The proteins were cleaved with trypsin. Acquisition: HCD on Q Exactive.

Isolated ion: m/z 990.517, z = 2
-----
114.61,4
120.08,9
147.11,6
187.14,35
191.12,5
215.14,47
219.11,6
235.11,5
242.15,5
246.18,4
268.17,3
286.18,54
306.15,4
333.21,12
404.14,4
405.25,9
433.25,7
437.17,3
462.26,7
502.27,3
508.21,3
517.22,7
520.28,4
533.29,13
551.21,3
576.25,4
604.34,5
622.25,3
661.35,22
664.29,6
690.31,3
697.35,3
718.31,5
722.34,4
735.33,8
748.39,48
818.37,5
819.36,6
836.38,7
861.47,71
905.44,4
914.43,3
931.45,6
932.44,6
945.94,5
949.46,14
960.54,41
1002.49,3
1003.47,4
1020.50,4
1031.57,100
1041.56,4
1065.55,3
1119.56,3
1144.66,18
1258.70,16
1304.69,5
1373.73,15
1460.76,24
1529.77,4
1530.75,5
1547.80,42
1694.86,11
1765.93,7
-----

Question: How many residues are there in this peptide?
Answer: A total of 20 residues.

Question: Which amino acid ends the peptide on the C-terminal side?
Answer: Lysine, i.e. K.

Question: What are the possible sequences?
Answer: {"TLAFSSDNIAVLSGAAESVK": "secure"}

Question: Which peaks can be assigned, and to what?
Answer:
  120.08 imm. F
  147.11 y1
  187.14 a2
  191.12 internal-AF-28
  215.14 b2
  219.11 internal-AF
  235.11 internal-FS
  246.18 y2
  268.17 b3-18
  286.18 b3
  306.15 internal-AFS
  333.21 y3
  404.14 internal-SSDN
  405.25 a4
  433.25 b4
  437.17 internal-FSSD
  462.26 y4
  502.27 b5-18
  520.28 b5
  533.29 y5
  604.34 y6
  661.35 y7
  722.34 b7
  748.39 y8
  818.37 b8-18
  819.36 b8-17
  836.38 b8
  861.47 y9
  931.45 b9-18
  932.44 b9-17
  949.46 b9
  960.54 y10
  1002.49 b10-18
  1003.47 b10-17
  1020.50 b10
  1031.57 y11
  1119.56 b11
  1144.66 y12
  1258.70 y13
  1373.73 y14
  1460.76 y15
  1547.80 y16
  1694.86 y17

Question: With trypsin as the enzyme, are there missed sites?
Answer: Zero.

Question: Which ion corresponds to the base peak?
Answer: m/z 1031.57: y11, the last 11 residues (AVLSGAAESVK), charge 1+.